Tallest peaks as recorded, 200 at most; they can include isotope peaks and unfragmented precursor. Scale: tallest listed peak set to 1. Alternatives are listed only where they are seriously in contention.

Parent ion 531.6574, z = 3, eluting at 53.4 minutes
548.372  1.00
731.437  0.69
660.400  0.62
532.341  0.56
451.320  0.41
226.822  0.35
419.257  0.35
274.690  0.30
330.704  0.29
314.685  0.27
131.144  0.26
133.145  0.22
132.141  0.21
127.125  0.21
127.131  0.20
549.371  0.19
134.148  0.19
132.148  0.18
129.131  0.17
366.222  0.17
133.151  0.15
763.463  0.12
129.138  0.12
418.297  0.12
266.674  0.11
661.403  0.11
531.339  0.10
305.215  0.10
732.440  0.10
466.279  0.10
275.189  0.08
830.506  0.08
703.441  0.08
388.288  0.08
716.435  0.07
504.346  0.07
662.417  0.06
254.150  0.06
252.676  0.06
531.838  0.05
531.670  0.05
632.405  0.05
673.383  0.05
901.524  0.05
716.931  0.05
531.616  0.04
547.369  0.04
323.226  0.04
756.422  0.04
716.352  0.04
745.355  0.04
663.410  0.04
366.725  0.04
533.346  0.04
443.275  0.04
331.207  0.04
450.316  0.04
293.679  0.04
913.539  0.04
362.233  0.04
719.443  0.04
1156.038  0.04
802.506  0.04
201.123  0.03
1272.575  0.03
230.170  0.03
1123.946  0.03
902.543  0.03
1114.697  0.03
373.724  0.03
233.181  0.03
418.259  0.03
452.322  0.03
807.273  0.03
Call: [TMTpro]-GGLQAVTNPK[TMTpro] (99%)
PTMs: a TMTpro tag on the N-terminus and a TMTpro tag on K10 | Chemical formula: C58[13C]14H123N15[15N]4O20 | Calculated monoisotopic mass: 1591.9543 Da | Mass error: -2.5 ppm | Share of listed intensity explained: 66% | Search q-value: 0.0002 | Protein match: Fibronectin type-III domain-containing protein (Bd3027, Q6MIW8) | Neutral mass: 1591.950 Da | Residues the ladder does not order: L3-Q4
Assignments: 127.125 -> tag reporter, 127.131 -> tag reporter, 129.131 -> tag reporter, 129.138 -> tag reporter, 131.144 -> tag reporter, 132.141 -> tag reporter, 132.148 -> tag reporter, 133.145 -> tag reporter, 133.151 -> tag reporter, 134.148 -> tag reporter, 201.123 -> internal-VT, 274.690 -> y2(2+), 275.189 -> y2(2+) isotope, 305.215 -> whole tag, 362.233 -> b1, 373.724 -> y4-NH3(2+), 419.257 -> b2, 451.320 -> y1, 452.322 -> y1 isotope, 504.346 -> a3, 548.372 -> y2, 549.371 -> y2 isotope, 632.405 -> a4, 660.400 -> b4, 661.403 -> b4 isotope, 662.417 -> y3, 703.441 -> a5, 731.437 -> b5, 732.440 -> b5 isotope, 763.463 -> y4, 802.506 -> a6, 830.506 -> b6, 913.539 -> b7-H2O

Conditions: Species: Bdellovibrio bacteriovorus HD100. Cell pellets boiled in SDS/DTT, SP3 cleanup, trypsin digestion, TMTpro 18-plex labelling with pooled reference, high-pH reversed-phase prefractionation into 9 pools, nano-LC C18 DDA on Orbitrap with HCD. Sample conditions: strain: HD100 and K-12 MG1655; material: cell pellet; genotype: wild type; medium: Ca/HEPES buffer. The digest was prepared with trypsin. The instrument used was Orbitrap Fusion Lumos.